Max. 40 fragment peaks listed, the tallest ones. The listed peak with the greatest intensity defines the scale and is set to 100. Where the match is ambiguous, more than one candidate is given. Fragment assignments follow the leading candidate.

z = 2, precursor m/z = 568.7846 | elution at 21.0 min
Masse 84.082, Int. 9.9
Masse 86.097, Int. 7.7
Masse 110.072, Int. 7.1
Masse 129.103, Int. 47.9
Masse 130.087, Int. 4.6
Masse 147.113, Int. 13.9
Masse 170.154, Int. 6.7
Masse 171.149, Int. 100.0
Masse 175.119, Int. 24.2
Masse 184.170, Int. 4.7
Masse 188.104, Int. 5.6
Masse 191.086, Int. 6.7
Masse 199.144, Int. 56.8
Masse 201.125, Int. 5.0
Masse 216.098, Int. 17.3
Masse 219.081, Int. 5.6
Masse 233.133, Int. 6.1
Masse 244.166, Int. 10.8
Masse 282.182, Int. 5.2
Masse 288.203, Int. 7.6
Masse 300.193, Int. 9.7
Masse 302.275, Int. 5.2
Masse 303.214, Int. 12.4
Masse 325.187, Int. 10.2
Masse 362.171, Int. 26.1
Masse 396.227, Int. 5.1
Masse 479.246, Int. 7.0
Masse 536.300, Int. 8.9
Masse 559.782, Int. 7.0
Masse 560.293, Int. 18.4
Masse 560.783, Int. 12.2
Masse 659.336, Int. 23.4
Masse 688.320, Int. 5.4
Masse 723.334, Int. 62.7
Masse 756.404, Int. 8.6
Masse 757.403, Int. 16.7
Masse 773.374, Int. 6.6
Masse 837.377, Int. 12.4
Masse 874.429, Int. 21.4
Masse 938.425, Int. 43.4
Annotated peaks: immonium K-NH3 (84.08); y1-H2O (129.10); y1-NH3 (130.09); y1 (147.11); a2 (171.15); internal-TN-CO (188.10); b2 (199.14); internal-VT (201.13); internal-TN (216.10); b3-H2O (282.18); b3 (300.19); y7++ (362.17); b4-H2O (396.23); y5 (479.25); prec-H2O++ (559.78); y7-CH4SO (659.34); y7 (723.33); y8-CH4SO (773.37); y8 (837.38); y9-CH4SO (874.43); y9 (938.43)
Likeliest peptide: VVTNPM[Oxidation]TGSSK - 99%
PTMs: oxidation on M6
Molecular formula: C46H81N13O18S
Monoisotopic mass: 1135.5543 Da
Matched intensity: 73%
Bonds covered: 5 of 10
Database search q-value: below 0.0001

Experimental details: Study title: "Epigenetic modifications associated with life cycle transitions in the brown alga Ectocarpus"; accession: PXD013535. Source species: Ectocarpus siliculosus. Sample details: strain: Ec32; material: histones from isolated nuclei; extract: acid-extracted histones, SDS-PAGE gel band, protease digest. The peptides result from digestion with trypsin. Instrument: Q Exactive HF-X (fragmentation by HCD).